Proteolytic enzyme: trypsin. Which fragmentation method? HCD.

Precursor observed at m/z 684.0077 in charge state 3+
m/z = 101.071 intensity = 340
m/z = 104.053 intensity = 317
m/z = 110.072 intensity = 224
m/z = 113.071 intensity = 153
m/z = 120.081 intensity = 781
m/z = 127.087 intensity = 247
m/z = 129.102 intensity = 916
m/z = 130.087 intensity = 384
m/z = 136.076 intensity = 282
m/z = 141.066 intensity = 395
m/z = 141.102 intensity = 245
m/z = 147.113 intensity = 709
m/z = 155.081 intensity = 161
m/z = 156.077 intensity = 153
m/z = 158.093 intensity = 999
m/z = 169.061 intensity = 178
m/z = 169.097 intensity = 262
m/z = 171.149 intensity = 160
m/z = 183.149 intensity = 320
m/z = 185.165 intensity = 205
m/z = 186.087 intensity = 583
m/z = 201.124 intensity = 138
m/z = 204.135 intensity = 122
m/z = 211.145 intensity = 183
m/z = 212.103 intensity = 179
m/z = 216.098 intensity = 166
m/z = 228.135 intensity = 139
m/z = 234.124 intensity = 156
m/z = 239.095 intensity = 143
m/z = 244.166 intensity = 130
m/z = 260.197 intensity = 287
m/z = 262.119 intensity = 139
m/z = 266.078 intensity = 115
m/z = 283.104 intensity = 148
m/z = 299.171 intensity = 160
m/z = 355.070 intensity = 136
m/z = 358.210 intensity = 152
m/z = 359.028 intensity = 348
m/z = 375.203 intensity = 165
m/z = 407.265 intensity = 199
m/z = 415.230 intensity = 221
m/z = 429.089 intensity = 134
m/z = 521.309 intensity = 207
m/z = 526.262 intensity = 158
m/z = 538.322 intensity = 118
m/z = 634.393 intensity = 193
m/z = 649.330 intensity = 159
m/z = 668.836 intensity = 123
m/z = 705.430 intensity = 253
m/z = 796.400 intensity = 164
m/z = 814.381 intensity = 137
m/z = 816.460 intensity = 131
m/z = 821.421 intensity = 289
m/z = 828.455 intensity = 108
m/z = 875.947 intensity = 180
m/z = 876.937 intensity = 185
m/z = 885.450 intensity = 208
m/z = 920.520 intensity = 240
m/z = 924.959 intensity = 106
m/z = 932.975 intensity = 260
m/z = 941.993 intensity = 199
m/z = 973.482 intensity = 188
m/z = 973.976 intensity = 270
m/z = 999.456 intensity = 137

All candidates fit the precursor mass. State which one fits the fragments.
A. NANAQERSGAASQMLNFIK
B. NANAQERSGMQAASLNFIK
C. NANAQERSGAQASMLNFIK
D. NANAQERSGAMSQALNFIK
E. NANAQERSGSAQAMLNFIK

NANAQERSGAMSQALNFIK, listed as D.

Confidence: 0.99
Peak annotations: imm(Q) (101.071); imm(M) (104.053); imm(F) (120.081); y_1-H2O (129.102); y_1-NH3 (130.087); y_1 (147.113); a_2 (158.093); b_2-NH3 (169.061); b_2 (186.087); y_3^2 (204.135); int. SQ (216.098); int. LN (228.135); int. NF-CO (234.124); y_2 (260.197); int. NF (262.119); b_3-NH3 (283.104); int. ALN (299.171); int. LNF (375.203); y_3 (407.265); y_4 (521.309); y_5 (634.393); y_6 (705.430); y_7-NH3 (816.460); y_16^2 (875.947); y_8 (920.520); y_17^2 (932.975); b_10 (999.456)